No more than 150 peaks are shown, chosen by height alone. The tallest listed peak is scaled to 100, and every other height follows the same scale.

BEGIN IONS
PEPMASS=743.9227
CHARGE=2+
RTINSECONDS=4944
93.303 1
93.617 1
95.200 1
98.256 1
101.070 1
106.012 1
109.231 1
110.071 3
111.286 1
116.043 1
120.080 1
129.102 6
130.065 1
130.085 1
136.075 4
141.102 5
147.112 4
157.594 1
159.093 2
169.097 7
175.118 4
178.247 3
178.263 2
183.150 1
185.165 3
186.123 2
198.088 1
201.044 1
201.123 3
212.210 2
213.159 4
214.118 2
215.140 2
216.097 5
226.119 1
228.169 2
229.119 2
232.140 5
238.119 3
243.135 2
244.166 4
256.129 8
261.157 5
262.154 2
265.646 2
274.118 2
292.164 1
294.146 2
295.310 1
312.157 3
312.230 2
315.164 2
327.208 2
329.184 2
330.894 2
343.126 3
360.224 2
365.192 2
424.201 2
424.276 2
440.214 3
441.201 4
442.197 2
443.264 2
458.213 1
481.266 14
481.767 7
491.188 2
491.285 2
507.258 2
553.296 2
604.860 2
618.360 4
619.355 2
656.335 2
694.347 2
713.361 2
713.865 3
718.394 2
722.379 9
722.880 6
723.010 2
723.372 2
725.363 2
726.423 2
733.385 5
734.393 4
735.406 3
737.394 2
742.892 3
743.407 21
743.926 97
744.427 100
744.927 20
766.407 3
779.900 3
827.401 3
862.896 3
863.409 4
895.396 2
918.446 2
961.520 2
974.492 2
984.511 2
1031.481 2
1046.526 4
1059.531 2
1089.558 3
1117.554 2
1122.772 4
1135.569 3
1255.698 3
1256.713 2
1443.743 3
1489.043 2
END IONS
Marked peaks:
- 120.080: immonium F
- 175.118: y1
- 185.165: a2
- 213.159: b2
- 232.140: y2
- 312.230: b3
- 481.266: y8^2+
- 481.767: y8^2+ iso1
- 619.355: b11-18^2+
- 718.394: y6
- 735.406: parent-17^2+
- 743.926: parent^2+
- 744.427: parent^2+ iso1
- 744.927: parent^2+ iso2
- 961.520: y8
- 1059.531: y9-17
- 1255.698: b11
Proposed sequence: VIVVDSRPLFEGR
Confidence: good, 95%
PTMs: none
Precursor error: +0.3 ppm
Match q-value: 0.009
Observed mass: 1485.831 Da

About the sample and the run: Experimental condition: organism: Saccharomyces cerevisiae. Proteins were proteolysed with trypsin. Peptides were fragmented with HCD.